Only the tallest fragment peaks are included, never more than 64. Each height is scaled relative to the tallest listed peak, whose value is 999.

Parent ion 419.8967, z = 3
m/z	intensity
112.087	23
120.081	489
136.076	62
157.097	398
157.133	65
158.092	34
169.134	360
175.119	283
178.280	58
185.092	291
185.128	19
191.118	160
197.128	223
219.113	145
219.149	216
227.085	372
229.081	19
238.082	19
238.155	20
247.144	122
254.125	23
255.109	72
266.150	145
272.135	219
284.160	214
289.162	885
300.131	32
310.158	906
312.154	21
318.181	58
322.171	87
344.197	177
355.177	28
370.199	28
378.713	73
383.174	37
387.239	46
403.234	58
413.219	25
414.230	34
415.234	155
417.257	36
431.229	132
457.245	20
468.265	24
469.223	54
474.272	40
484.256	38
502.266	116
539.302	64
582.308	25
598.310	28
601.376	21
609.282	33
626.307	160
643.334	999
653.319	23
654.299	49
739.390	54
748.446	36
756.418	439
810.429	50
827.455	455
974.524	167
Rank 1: SPVFALK(+226.08)NR, probability 0.90
Modifications: biotinylation on K7 | Calculated mass: 1256.6700 Da | Mass error: -1.3 ppm | Intensity explained: 80% | Bond coverage: 7 of 8 | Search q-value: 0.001 | Species: Mus musculus | Observed mass: 1256.668 Da | Residues the ladder does not order: S1-P2
Labelled peaks: 112.087 immonium R-NH3, 120.081 immonium F, 157.097 a2, 157.133 AL-CO internal, 158.092 y1-NH3, 169.134 PV-CO internal, 175.119 y1, 185.092 b2, 185.128 AL internal, 191.118 FA-CO internal, 197.128 PV internal, 219.113 FA internal, 219.149 VF-CO internal, 247.144 VF internal, 266.150 b3-H2O, 272.135 y2-NH3, 284.160 b3, 289.162 y2, 318.181 VFA internal, 322.171 y3++, 344.197 PVF internal, 370.199 y4-NH3++, 378.713 y4++, 403.234 a4, 413.219 b4-H2O, 414.230 y5++, 415.234 PVFA internal, 431.229 b4, 468.265 LK(+226.08) internal, 469.223 K(+226.08)N internal, 474.272 a5, 484.256 b5-H2O, 502.266 b5, 539.302 ALK(+226.08) internal, 582.308 LK(+226.08)N internal, 626.307 y3-NH3, 643.334 y3, 739.390 y4-NH3, 756.418 y4, 810.429 y5-NH3, 827.455 y5, 974.524 y6

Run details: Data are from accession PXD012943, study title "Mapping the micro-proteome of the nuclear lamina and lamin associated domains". Material from Mus musculus was analysed. Nuclei isolated, lysed in urea, trypsin digested, biotinylated peptides enriched with anti-biotin antibody (BioSITe), C18 desalted; nanoLC-MS/MS on Orbitrap Fusion Lumos, 95 min gradient, HCD. Enzymatic digestion was performed using trypsin. Fragmentation technique: HCD.